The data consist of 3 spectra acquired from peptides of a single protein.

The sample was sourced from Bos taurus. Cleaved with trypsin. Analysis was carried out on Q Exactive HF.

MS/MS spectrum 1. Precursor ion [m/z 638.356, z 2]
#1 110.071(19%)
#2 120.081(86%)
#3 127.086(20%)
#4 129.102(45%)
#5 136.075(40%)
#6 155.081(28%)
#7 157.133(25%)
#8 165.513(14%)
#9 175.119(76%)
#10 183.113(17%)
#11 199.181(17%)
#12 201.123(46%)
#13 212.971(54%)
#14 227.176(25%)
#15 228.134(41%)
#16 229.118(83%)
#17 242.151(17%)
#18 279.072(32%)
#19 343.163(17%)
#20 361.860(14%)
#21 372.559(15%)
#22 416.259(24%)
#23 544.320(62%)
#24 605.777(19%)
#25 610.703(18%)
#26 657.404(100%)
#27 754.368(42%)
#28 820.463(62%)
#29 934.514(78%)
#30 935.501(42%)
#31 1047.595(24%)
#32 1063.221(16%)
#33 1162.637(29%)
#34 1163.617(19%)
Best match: IDLNYLQQLR
Certainty: almost certain
Peak assignments:
- 136.075: immonium Y
- 175.119: y(1)
- 201.123: a(2)
- 228.134: internal LN
- 229.118: b(2)
- 242.151: internal LQ
- 343.163: internal DLN
- 416.259: y(3)
- 544.320: y(4)
- 657.404: y(5)
- 820.463: y(6)
- 934.514: y(7)
- 1047.595: y(8)
- 1162.637: y(9)

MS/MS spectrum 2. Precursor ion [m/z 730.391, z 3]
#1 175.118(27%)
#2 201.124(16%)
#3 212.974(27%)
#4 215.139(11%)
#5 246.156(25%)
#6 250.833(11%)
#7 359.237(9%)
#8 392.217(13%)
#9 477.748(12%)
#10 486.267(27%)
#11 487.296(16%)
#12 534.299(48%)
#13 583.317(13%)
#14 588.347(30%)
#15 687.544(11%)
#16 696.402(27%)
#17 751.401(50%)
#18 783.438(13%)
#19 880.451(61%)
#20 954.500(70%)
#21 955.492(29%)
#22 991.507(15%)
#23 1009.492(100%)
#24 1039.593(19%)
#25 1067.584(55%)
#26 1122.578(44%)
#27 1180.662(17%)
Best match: RLSEPLSGNLLEEYTQLAR
Certainty: almost certain
Peak assignments:
- 175.118: y(1)
- 201.124: internal LS
- 246.156: y(2)
- 359.237: y(3)
- 392.217: b(7) 2+
- 477.748: b(9) 2+
- 486.267: b(4)
- 487.296: y(4)
- 534.299: b(10) 2+
- 583.317: b(5)
- 588.347: y(5)
- 696.402: b(6)
- 751.401: y(6)
- 783.438: b(7)
- 880.451: y(7)
- 954.500: b(9)
- 1009.492: y(8)
- 1039.593: a(10)
- 1067.584: b(10)
- 1122.578: y(9)
- 1180.662: b(11)

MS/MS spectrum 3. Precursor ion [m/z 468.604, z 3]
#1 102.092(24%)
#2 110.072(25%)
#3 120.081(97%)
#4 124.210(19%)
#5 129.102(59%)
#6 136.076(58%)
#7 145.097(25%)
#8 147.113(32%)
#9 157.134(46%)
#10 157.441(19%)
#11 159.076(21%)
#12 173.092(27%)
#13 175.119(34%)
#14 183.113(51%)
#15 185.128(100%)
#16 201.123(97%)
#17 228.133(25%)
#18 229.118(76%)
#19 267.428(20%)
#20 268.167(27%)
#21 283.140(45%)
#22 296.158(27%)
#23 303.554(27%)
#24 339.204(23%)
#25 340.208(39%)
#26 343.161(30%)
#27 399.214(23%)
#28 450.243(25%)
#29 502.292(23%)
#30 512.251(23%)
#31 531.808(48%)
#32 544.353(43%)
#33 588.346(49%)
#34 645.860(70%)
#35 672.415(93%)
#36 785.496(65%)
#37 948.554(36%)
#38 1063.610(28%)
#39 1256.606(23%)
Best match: IDLNYLQQLRK
Certainty: almost certain
Peak assignments:
- 129.102: y(1)-H2O
- 136.076: immonium Y
- 147.113: y(1)
- 201.123: a(2)
- 228.133: internal LN
- 229.118: b(2)
- 343.161: internal DLN
- 531.808: y(8) 2+
- 544.353: y(4)
- 588.346: y(9) 2+
- 645.860: y(10) 2+
- 672.415: y(5)
- 785.496: y(6)
- 948.554: y(7)

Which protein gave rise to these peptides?
Deaminated glutathione amidase (NIT1, Q32LH4).

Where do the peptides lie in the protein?
RLSEPLSGNLLEEYTQLAR (101-119), IDLNYLQQLR (297-306), IDLNYLQQLRK (297-307).

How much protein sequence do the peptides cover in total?
Covered: 30 of 328 residues = 9%.